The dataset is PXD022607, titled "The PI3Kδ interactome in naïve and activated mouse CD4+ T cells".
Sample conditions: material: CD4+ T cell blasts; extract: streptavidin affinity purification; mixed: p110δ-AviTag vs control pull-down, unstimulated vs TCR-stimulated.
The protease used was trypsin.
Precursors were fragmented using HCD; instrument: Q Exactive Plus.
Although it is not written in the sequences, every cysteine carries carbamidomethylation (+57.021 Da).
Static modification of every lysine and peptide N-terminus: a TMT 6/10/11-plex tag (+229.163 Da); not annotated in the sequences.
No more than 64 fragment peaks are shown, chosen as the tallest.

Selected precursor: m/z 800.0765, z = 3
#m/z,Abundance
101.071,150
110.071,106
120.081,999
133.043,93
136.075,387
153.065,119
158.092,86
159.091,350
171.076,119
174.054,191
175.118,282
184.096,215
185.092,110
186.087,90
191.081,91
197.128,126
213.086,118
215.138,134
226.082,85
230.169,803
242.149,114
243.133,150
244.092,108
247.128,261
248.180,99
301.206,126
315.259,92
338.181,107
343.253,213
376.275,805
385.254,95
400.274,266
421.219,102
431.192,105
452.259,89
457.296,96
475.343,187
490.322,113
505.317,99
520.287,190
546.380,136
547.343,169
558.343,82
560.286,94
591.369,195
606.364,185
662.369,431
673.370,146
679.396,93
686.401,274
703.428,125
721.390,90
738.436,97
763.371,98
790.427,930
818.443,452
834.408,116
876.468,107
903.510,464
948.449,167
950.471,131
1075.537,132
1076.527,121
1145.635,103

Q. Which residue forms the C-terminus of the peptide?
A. R, arginine.

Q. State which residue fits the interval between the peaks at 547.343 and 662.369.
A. For a gap of 115.026, the match is aspartate (D), with residue mass 115.027.

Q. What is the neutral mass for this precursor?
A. 2397.208 Da = 3 × (m/z − 1.00728).

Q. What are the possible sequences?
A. AVFDQIIELQNAQDVM[Oxidation]YR (confidence 99%)

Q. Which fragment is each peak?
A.
101.07 → immonium Q
120.08 → immonium F
136.08 → immonium Y
158.09 → y1-NH3
175.12 → y1
230.17 → whole tag
301.21 → b1
338.18 → y2
400.27 → b2
421.22 → y3-CH4SO
520.29 → y4-CH4SO
547.34 → b3
662.37 → b4
763.37 → y6-CH4SO
790.43 → b5
834.41 → y7-CH4SO
903.51 → b6
948.45 → y8-CH4SO
1145.64 → b8

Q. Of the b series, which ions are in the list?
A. b1, b2, b3, b4, b5, b6 and b8.